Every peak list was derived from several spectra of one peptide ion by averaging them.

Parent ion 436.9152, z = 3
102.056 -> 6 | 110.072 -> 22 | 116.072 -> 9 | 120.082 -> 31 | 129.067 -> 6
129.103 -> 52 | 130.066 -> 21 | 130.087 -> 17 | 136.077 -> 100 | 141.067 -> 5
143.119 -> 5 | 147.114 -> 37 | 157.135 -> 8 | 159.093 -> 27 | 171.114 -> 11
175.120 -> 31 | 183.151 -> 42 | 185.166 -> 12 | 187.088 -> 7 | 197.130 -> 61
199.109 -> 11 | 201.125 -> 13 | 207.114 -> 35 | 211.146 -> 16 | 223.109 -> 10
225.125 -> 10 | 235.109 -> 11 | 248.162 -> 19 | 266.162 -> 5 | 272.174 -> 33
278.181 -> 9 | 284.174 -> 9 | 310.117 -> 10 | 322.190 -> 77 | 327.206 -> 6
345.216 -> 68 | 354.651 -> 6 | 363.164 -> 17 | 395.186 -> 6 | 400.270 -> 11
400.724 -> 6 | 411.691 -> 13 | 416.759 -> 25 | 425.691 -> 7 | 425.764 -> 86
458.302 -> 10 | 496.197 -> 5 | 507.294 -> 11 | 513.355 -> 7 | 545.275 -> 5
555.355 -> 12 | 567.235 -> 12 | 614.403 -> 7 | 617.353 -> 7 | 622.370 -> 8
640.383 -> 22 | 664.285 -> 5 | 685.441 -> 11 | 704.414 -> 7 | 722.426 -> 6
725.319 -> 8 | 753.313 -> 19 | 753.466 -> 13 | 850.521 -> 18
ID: Q[Gln->pyro-Glu]LAYPIN[Deamidated]KLHK [0.99]
Elemental formula: C62H97N15O16 | Explained intensity: 41% | Protein match: Small ribosomal subunit protein bS6 (rpsF, P02358) | Residues: 46-56 | Protein's organism: Escherichia coli | Residues whose order the peaks leave open: Q1-L2, N7-L9
Annotation:
* 110.07 = imm(H)
* 129.10 = y1-H2O
* 130.09 = y1-NH3
* 136.08 = imm(Y)
* 147.11 = y1
* 197.13 = a2
* 207.11 = b2-H2O
* 225.13 = b2
* 266.16 = y2-H2O
* 284.17 = y2
* 425.76 = y7++
* 507.29 = y8++
* 640.38 = y5
* 704.41 = int PIN[Deamidated]KLH
* 753.47 = y6
* 850.52 = y7

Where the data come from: The sample was sourced from Escherichia coli. MS/MS fragmentation: HCD.